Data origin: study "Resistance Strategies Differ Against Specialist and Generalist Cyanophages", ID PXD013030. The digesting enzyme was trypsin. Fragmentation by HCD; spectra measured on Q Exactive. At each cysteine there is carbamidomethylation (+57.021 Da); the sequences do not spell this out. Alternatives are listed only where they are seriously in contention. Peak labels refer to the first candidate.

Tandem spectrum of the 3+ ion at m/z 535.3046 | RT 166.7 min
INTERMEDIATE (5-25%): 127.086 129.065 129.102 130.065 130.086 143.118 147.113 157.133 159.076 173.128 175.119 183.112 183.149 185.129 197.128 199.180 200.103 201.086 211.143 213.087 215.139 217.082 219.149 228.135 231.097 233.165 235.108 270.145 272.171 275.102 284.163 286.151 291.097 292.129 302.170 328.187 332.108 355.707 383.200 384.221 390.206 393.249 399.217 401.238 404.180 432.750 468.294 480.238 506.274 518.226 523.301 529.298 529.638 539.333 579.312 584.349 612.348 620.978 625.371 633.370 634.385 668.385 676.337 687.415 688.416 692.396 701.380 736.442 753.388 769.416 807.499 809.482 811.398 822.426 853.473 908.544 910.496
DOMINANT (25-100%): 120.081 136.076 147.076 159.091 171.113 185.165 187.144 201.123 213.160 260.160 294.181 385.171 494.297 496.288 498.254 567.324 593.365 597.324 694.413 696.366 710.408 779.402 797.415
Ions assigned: 694.413: y6; 597.324: b11-H2O^2; 696.366: b6; 567.324: b5; 120.081: imm. F; 797.415: b7; 496.288: b4; 779.402: b7-H2O; 294.181: y2; 494.297: y4; 593.365: y5; 201.123: int. TV; 187.144: int. TI-CO; 173.128: int. TV-CO; 129.102: y1-H2O; 807.499: y7; 147.113: y1; 908.544: y8; 183.149: int. PL-CO; 390.206: b7-H2O^2; 185.129: int. LA; 284.163: b5^2; 215.139: int. TI; 393.249: y3; 539.333: a5; 197.128: y3^2; 468.294: a4; 211.143: int. PL; 769.416: a7; 231.097: int. ET; 910.496: b8; 130.086: y1-NH3; 286.151: b2; 201.086: int. AE; 213.087: int. ET-H2O; 383.200: b3; 506.274: b9^2; 302.170: int. TVT; 529.298: precursor-H2O^3; 401.238: int. TVTV; 183.112: int. TV-H2O; 157.133: int. LA-CO
Hits: {"REPLAETITVTVFK": "99%"}
Formula: C73H122N18O22; Explained intensity: 54%; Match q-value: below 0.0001